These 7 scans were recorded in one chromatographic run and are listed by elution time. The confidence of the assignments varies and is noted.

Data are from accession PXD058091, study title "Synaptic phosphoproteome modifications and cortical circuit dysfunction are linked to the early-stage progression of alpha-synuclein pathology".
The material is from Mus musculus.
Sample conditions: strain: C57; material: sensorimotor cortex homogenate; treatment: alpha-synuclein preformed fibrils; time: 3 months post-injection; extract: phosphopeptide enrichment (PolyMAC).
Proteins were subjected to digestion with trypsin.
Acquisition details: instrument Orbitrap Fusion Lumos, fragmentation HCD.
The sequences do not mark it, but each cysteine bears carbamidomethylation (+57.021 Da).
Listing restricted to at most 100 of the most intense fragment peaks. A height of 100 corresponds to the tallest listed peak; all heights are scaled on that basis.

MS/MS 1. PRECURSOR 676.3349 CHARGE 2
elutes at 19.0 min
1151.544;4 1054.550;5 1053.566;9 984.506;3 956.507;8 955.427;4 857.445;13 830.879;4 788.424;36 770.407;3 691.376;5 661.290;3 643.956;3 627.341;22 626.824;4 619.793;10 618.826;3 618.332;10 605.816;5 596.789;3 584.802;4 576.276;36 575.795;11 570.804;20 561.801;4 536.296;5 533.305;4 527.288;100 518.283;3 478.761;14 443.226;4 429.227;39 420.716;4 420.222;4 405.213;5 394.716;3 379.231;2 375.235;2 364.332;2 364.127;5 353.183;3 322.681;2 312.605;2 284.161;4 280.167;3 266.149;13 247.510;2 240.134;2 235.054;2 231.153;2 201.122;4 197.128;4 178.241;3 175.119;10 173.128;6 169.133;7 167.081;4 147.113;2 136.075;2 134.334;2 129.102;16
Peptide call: LSPVS(+79.97)PSAKTER 99%
Calculated monoisotopic mass: 1350.6544 Da | Intensity explained: 76% | Cleavages seen: 8 of 11 | Order not shown by the fragments: P3-V4, S7-A8, T10-E11
Peaks accounted for:
527.288 y10-H3PO4++
429.227 y8-H3PO4++
788.424 y7+
576.276 y10++
627.341 parent-H3PO4++
570.804 y11-H3PO4++
478.761 y9-H3PO4++
857.445 y8-H3PO4+
266.149 internal SPV-H2O
619.793 y11++
175.119 y1+
1053.566 y10-H3PO4+
956.507 y9-H3PO4+
169.133 internal PV-CO
173.128 a2+
364.127 internal PVS(+79.97)
405.213 y3+
691.376 y6+
201.122 b2+
955.427 y8+
197.128 internal PV
533.305 y4+
1151.544 y10+
284.161 internal SPV
280.167 b3-H2O+
394.716 y7++
661.290 b6+
770.407 y7-H2O+
379.231 b4-H2O+

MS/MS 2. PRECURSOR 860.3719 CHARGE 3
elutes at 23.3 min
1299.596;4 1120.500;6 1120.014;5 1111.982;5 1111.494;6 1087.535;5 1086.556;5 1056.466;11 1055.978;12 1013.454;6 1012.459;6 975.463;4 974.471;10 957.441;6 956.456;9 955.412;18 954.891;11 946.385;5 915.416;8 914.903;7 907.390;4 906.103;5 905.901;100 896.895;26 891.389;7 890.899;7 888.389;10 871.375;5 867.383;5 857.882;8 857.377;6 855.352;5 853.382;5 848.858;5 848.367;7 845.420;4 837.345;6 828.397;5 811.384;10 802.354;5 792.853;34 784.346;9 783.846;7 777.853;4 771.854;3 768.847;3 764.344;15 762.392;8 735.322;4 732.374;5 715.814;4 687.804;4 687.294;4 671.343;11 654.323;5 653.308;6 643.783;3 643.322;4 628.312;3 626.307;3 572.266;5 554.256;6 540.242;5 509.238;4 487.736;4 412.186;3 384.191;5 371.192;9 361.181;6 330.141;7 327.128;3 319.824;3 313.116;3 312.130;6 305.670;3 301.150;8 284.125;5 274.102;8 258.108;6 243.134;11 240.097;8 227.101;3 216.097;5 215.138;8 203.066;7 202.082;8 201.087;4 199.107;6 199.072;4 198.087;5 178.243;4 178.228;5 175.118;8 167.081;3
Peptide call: LEQSNVPEGPGSGT(+79.97)GDESSGPRGER 55%; else LEQSNVPEGPGS(+79.97)GTGDESSGPRGER 40%
Peaks accounted for, taking the likeliest candidate:
905.901 y19-H3PO4++
792.853 y17-H3PO4++
764.344 y16-H3PO4++
1055.978 y22-H3PO4++
954.891 y19++
671.343 b6+
243.134 b2+
974.471 y9+
371.192 b3+
956.456 y9-H2O+
175.118 y1+
215.138 a2+
301.150 internal SNV
240.097 internal EQ-H2O
202.082 internal SN
857.882 y18-H3PO4++ isotope
330.141 internal QSN
554.256 b5-H2O+
957.441 y9-NH3+
258.108 internal EQ
199.107 internal PE-CO
312.130 internal QSN-H2O
857.377 y18-H3PO4++
1012.459 y21-H3PO4++
361.181 y3+
1120.014 y23-H3PO4++
216.097 internal QS
284.125 internal PEG
946.385 y19-NH3++
198.087 internal QS-H2O
828.397 y8-NH3+
572.266 b5+
654.323 y6-NH3+
715.814 y15-H3PO4++
687.294 y14-H3PO4++
845.420 y8+
487.736 y9++
643.783 y13-H3PO4++
227.101 internal PE

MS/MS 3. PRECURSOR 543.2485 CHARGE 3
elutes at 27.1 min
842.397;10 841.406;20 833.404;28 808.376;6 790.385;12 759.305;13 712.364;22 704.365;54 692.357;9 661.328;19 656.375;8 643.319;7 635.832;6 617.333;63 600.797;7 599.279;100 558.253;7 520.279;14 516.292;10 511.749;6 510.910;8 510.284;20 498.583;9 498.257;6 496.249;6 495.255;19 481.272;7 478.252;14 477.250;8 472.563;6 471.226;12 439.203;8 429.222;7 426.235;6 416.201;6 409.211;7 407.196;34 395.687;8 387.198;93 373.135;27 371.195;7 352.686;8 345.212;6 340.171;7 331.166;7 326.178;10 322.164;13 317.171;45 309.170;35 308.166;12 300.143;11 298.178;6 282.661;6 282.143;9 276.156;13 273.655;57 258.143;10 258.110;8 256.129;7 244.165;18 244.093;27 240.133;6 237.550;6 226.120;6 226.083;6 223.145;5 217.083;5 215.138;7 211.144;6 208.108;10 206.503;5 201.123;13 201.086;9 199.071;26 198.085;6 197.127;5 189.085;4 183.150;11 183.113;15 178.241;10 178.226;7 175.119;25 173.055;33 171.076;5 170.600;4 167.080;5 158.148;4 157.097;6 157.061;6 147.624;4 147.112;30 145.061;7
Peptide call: EVKSS(+79.97)PSESPLMEK 65%; else EVKS(+79.97)SPSESPLMEK 25%; else EVKSSPS(+79.97)ESPLMEK 10%
Peaks accounted for, taking the likeliest candidate:
617.333 y5+
704.365 y6+
309.170 y5++
407.196 y3+
147.112 y1+
833.404 y7+
520.279 y4+
201.123 a2+
276.156 y2+
471.226 internal PLME
258.143 y2-H2O+
352.686 y6++
298.178 internal SPL
426.235 b4-H2O+
Probably co-isolated: DGAELPDPDR, 2+, precursor 542.75. Ions: b2+ 173.055, y1+ 175.119, b3+ 244.093, b4+ 373.135, y3+ 387.198, y5+ 599.279, y6+ 712.364, y7+ 841.406

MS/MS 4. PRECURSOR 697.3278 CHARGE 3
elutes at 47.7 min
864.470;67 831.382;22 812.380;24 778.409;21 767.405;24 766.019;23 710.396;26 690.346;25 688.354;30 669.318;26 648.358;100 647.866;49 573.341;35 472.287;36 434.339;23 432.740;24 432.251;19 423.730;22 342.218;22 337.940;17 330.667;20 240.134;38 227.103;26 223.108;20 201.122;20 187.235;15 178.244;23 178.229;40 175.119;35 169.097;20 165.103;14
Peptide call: KLSSWDQAET(+79.97)PGHTPSLR 45%; else KLSS(+79.97)WDQAETPGHTPSLR 25%; else KLS(+79.97)SWDQAETPGHTPSLR 20%
Peaks accounted for, taking the likeliest candidate:
864.470 y8+
472.287 y4+
175.119 y1+
573.341 y5+
710.396 y6+
767.405 y7+
432.740 y8++
423.730 y8-H2O++

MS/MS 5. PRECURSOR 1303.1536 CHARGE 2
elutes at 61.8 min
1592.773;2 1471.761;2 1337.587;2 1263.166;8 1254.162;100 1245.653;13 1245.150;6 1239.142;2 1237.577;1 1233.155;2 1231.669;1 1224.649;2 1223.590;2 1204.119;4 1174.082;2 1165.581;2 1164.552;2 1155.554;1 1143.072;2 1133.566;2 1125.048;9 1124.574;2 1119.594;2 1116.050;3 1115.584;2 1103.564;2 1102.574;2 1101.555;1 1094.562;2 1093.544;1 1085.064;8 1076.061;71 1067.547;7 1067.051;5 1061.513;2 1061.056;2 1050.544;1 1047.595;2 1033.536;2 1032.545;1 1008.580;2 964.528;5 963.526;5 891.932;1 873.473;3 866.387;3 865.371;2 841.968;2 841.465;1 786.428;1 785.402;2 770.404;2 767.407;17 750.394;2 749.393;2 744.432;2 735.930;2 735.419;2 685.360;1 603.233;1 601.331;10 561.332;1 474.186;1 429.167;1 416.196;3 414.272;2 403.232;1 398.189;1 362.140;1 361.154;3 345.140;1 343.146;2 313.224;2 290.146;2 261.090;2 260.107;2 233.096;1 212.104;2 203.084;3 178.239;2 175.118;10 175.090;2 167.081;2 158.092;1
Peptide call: KLDPAQS(+79.97)ASRENLLEEQGSIALR 45%; else KLDPAQSAS(+79.97)RENLLEEQGSIALR 45%
Peaks accounted for, taking the likeliest candidate:
1254.162 parent-H3PO4++
1076.061 y20-H3PO4++
175.118 y1+
1125.048 y20++
1116.050 y20-H2O++
873.473 y8+
1133.566 y21-H3PO4++
1165.581 b11-H3PO4+
1471.761 y13+
744.432 y7+
1115.584 y10+
158.092 y1-NH3+

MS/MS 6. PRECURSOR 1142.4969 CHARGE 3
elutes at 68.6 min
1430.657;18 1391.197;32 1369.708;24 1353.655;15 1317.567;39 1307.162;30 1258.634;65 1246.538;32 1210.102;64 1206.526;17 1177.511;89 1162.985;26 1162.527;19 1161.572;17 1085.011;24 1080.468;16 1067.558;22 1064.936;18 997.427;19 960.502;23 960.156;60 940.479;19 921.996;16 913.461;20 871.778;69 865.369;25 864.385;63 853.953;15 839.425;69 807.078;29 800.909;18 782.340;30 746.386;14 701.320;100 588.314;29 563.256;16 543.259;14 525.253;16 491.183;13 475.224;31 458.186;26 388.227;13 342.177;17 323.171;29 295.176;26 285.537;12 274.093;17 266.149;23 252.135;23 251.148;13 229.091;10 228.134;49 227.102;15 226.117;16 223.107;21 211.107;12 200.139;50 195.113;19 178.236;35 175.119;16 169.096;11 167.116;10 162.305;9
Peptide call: NLNNSNLFSPVNHDSEDLAS(+79.97)PSEYPENGER 90%
Calculated monoisotopic mass: 3424.4481 Da | Intensity explained: 34% | Cleavages seen: 10 of 29 | Order not shown by the fragments: N1-L2, N4-S5, N6-P10, V11-S20, S22-E23, P25-E26, N27-E29
Peaks accounted for:
701.320 y6+
1177.511 y10+
864.385 y7+
200.139 a2+
228.134 b2+
1317.567 y12-H3PO4+
1246.538 y11-H3PO4+
475.224 y4+
1162.985 y20++
1430.657 y13-H3PO4+
342.177 b3+
175.119 y1+
563.256 internal PVNHD
1080.468 y9+
543.259 b5+
211.107 b2-NH3+

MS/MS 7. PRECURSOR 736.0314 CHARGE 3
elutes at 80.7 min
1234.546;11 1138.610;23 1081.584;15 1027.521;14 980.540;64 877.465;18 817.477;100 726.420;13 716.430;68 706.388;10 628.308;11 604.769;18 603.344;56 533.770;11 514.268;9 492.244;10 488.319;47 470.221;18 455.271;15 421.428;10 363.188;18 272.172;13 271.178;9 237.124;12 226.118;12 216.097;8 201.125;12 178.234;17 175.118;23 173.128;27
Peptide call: KRTS(+79.97)SIADEGTYTLDSILR 45%; else KRTSS(+79.97)IADEGTYTLDSILR 30%; else KRT(+79.97)SSIADEGTYTLDSILR 20%
Peaks accounted for, taking the likeliest candidate:
817.477 y7+
716.430 y6+
980.540 y8+
603.344 y5+
488.319 y4+
173.128 internal SI-CO
1138.610 y10+
175.118 y1+
604.769 b11-H2O++
470.221 b8++
1081.584 y9+
455.271 b4-H3PO4+
1027.521 b10-H3PO4+
726.420 b7-H3PO4+
201.125 internal SI
271.178 y2-NH3+
514.268 b10-H3PO4++